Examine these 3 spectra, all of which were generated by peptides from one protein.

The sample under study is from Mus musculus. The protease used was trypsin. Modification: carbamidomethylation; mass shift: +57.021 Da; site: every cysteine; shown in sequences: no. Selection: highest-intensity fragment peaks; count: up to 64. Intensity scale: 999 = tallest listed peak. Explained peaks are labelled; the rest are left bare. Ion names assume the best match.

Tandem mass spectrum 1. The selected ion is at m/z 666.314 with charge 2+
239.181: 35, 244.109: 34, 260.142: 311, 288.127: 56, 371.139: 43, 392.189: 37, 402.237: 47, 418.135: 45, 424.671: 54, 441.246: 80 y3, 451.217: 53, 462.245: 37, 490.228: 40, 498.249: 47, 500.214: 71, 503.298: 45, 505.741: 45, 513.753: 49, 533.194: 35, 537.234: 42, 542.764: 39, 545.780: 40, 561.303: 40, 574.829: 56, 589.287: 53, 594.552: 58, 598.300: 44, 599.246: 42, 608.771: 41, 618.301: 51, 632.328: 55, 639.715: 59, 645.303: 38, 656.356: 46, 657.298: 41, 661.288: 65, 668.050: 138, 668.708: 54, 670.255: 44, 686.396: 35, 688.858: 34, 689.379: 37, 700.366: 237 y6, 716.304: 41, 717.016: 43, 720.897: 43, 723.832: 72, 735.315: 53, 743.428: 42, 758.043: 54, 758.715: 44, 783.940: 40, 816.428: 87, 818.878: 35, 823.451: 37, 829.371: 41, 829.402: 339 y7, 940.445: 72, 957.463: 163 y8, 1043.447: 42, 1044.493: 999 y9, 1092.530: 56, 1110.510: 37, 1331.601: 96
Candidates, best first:
1) TWSQEATSFFK (0.99)

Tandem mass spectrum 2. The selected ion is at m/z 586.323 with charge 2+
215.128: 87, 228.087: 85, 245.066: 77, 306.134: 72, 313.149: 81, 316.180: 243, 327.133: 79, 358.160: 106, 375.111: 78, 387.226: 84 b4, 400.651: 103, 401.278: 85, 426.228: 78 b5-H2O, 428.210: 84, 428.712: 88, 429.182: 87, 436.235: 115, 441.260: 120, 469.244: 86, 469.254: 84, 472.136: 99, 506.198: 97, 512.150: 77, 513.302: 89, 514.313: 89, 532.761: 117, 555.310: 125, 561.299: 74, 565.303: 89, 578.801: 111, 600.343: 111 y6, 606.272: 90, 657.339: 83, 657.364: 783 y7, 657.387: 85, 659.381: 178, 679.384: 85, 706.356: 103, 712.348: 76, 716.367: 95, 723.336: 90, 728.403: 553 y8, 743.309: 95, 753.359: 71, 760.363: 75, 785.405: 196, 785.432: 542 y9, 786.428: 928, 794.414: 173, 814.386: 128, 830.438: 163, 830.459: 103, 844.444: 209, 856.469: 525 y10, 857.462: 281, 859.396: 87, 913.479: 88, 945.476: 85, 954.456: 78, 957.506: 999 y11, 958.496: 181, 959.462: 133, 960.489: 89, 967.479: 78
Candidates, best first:
1) TITAGAGSLAPGR (0.99)

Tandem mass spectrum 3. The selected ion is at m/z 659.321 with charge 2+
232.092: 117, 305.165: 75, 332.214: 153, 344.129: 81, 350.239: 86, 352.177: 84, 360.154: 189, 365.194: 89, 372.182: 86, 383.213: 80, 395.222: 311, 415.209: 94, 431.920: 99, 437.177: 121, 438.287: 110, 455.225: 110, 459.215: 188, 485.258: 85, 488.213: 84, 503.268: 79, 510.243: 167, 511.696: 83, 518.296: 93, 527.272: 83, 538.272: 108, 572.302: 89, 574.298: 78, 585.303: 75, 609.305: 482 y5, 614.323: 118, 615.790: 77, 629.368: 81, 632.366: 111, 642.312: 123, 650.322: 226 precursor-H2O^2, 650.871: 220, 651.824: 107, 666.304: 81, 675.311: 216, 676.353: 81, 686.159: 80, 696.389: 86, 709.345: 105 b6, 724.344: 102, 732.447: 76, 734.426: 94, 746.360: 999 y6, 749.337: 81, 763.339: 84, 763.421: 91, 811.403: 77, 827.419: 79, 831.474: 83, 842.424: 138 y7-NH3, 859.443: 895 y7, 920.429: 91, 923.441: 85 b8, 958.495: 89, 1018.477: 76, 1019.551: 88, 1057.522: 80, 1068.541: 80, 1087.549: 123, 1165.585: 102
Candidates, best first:
1) CAQVLHVDYGR (0.99)

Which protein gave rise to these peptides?
Tudor domain-containing protein 6 (Tdrd6, P61407).